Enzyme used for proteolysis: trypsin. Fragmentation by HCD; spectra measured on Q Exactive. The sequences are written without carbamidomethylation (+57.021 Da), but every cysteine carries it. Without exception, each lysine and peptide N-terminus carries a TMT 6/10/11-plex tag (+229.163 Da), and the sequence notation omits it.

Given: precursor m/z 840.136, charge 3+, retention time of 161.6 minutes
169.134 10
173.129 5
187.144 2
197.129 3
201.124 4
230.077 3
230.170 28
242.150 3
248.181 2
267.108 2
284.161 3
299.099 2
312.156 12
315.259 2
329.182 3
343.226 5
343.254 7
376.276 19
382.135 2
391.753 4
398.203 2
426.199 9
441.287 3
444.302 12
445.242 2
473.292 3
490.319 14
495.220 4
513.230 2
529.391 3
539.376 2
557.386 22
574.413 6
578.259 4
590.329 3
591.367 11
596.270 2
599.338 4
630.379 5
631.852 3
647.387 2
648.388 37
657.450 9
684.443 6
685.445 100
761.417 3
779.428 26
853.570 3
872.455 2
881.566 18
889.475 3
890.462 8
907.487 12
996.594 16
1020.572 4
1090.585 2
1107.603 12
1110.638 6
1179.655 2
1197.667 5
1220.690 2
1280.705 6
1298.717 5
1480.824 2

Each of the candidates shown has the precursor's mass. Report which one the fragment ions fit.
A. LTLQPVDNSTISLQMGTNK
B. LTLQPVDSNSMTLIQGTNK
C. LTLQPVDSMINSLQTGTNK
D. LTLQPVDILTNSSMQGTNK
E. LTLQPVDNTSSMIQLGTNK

Choose A, LTLQPVDNSTISLQMGTNK.

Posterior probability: 0.99
Interpreted peaks: 376.276 y1, 490.319 y2, 591.367 y3, 648.388 y4, 779.428 y5, 907.487 y6, 1020.572 y7, 1107.603 y8, 1220.690 y9, 343.254 b1, 444.302 b2, 557.386 b3, 685.445 b4, 881.566 b6, 996.594 b7, 1110.638 b8, 1197.667 b9, 1298.717 b10, 473.292 y2-17, 630.379 y4-18, 761.417 y5-18, 889.475 y6-18, 890.462 y6-17, 445.242 y6-18^2, 1090.585 y8-17, 539.376 b3-18, 1179.655 b9-18, 1280.705 b10-18, 1480.824 b12-18, 315.259 a1, 529.391 a3, 657.450 a4, 853.570 a6, 169.134 internal PV-28, 173.129 internal IS-28, 197.129 internal PV, 201.124 internal IS, 230.077 internal DN, 242.150 internal LQ, 312.156 internal PVD, 329.182 internal SLQ, 426.199 internal PVDN, 513.230 internal PVDNS, 230.170 cleaved tag